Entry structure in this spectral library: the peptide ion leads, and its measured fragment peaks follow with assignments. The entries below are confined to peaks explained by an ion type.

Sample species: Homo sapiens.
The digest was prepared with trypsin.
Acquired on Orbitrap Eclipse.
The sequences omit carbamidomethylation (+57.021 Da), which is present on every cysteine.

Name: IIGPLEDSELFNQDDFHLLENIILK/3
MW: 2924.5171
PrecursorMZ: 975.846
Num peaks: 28
199.180 80 a2
227.175 38 b2
260.197 31 y2
268.166 22 internal IGP
340.186 12 internal PLE
373.283 19 y3
397.207 15 internal GPLE
842.535 30 y7
856.458 24 y14++
856.965 29 y14++ iso1
881.451 25 y22+++
900.462 29 y23+++
929.989 31 y15++
930.487 43 y15++ iso1
955.623 22 y8
986.532 32 y16++
987.033 44 y16++ iso1
1051.040 27 y17++
1092.676 25 y9
1094.579 54 y18++
1152.078 46 y19++
1216.610 39 y20++
1217.108 70 y20++ iso1
1273.146 22 y21++
1350.190 48 y23++
1350.684 100 y23++ iso1
1354.759 15 y11
1711.889 26 y14
Confidence: confident, 99%